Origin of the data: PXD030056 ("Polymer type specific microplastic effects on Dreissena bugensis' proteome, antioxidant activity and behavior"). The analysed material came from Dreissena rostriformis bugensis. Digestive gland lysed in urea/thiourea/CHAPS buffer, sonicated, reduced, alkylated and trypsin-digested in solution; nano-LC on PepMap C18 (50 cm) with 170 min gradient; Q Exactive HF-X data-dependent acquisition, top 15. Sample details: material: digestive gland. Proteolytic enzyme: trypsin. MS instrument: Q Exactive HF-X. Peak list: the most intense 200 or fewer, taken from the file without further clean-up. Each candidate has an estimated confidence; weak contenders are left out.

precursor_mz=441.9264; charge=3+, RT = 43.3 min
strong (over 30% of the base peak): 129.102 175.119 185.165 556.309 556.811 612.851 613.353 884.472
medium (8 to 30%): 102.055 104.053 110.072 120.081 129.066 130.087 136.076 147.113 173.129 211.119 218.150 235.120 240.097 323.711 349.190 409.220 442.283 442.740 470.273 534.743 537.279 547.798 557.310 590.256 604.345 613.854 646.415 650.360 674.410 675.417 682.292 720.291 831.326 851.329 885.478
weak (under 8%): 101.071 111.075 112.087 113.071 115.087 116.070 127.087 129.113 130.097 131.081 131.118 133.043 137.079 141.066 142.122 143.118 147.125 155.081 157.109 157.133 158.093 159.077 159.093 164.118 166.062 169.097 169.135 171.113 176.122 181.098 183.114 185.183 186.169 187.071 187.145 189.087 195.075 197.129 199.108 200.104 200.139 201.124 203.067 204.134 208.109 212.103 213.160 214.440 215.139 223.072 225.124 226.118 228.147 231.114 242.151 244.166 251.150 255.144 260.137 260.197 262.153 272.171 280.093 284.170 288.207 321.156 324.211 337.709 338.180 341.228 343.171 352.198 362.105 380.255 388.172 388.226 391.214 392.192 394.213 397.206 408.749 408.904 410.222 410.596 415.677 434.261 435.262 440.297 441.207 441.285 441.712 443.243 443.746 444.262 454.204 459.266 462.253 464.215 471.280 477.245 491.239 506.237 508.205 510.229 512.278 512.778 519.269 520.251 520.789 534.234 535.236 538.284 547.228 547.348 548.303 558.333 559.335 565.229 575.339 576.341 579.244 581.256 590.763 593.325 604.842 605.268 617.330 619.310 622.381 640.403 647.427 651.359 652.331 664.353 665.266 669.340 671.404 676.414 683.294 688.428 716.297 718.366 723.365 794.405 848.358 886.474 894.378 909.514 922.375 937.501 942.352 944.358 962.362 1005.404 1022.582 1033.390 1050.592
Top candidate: VLARPHIQAYR (99%)
PTMs: none
Formula: C60H98N20O14
Precursor mass error: +0.2 ppm
Explained intensity: 51%
Precursor neutral mass: 1322.757 Da
Stretches of unproven order: none
Fragment ions: 175.119 is y1, 338.180 is y2, 409.220 is y3, 537.279 is y4, 650.360 is y5, 394.213 is y6++, 884.472 is y7, 520.789 is y8++, 556.309 is y9++, 612.851 is y10++, 408.904 is y10+++, 213.160 is b2, 440.297 is b4, 674.410 is b6, 337.709 is b6++, 157.109 is y1-H2O, 158.093 is y1-NH3, 321.156 is y2-NH3, 392.192 is y3-NH3, 519.269 is y4-H2O, 520.251 is y4-NH3, 512.278 is y8-NH3++, 547.798 is y9-NH3++, 604.345 is y10-NH3++, 185.165 is a2, 646.415 is a6, 200.104 is int. QA, 228.147 is int. AR, 235.120 is int. PH, 242.151 is int. IQ, 251.150 is int. HI, 341.228 is int. LAR, 462.253 is int. ARPH, 101.071 is immonium Q, 110.072 is immonium H, 112.087 is immonium R-NH3, 129.113 is immonium R, 136.076 is immonium Y, 111.075 is immonium H isotope, 137.079 is immonium Y isotope, 176.122 is y1 isotope, 186.169 is a2 isotope, 410.222 is y3 isotope, 512.778 is y8-NH3++ isotope, 538.284 is y4 isotope, 548.303 is y9-NH3++ isotope, 556.811 is y9++ isotope, 557.310 is y9++ 2nd isotope, 604.842 is y10-NH3++ isotope, 613.353 is y10++ isotope, 613.854 is y10++ 2nd isotope, 651.359 is y5 isotope, 675.417 is b6 isotope, 885.478 is y7 isotope, 886.474 is y7 2nd isotope